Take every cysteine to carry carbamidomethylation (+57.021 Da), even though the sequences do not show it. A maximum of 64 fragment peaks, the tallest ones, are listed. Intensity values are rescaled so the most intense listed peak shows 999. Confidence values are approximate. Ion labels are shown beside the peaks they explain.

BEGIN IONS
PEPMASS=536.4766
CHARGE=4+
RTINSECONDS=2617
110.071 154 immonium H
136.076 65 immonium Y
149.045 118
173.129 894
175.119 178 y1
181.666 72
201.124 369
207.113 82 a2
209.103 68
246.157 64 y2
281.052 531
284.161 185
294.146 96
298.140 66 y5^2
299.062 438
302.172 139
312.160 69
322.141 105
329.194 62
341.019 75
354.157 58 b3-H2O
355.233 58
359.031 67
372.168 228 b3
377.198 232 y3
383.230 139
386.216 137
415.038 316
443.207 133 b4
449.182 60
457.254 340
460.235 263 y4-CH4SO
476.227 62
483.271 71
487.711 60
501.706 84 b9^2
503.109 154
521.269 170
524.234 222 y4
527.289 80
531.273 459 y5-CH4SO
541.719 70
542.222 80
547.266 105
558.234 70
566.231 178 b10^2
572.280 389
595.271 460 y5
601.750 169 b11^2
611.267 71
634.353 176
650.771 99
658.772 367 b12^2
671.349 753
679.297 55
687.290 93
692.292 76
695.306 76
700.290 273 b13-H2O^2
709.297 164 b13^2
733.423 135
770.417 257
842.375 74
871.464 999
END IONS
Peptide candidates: {"AYHAM[Oxidation]SSTHEANTMAM[Oxidation]MAR": "95%", "AYHAM[Oxidation]SSTHEANTMAMM[Oxidation]AR": "5%"}
The site of the modification is ambiguous.
Modified residues: oxidation on M5 and oxidation on M16; Elemental formula: C85H135N27O30S4; Precursor mass error: +1.0 ppm; Matched intensity: 31%; Cleavages seen: 12 of 18; Source protein: ESAT-6-like protein EsxH (esxH, P9WNK3); Precursor neutral mass: 2141.877 Da

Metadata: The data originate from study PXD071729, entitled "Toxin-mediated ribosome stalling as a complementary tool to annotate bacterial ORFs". The sample analysed here came from Mycobacterium tuberculosis H37Rv. The proteins had been digested by trypsin. Spectra were acquired on Orbitrap Eclipse.